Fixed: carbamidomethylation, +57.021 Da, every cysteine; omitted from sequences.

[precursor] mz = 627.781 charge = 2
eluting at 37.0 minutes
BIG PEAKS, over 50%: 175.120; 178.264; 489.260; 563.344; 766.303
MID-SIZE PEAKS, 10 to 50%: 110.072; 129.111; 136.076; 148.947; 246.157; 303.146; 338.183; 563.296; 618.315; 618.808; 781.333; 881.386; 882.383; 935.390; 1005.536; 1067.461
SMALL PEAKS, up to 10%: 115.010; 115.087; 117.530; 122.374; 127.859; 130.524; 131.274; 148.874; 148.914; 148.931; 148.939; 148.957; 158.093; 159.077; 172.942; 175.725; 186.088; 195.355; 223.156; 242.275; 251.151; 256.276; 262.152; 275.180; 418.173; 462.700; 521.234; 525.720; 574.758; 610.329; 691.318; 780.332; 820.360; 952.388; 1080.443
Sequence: YRDESDWQR, 0.99
Formula: C53H75N17O19; Backbone bonds with an ion: 6 of 8; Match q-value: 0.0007; Organism: Rhizobium etli; Neutral mass: 1253.547 Da
Ion assignments: immonium Y 136.076; y1-NH3 158.093; y1 175.120; b2-NH3 303.146; b3-NH3 418.173; y3 489.260; y5 691.318; b6 766.303; y6 820.360; y7 935.390; b7 952.388; b8 1080.443

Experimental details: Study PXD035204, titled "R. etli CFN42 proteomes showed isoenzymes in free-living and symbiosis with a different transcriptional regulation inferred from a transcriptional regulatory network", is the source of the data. The material is from Rhizobium etli CFN 42. Conditions of this sample: strain: CFN42; material: bacteroids from root nodules; setting: symbiosis with Phaseolus vulgaris; time: 18 days post-inoculation. Digestion of the proteins employed trypsin. Fragmentation was carried out by HCD, with LTQ as the instrument.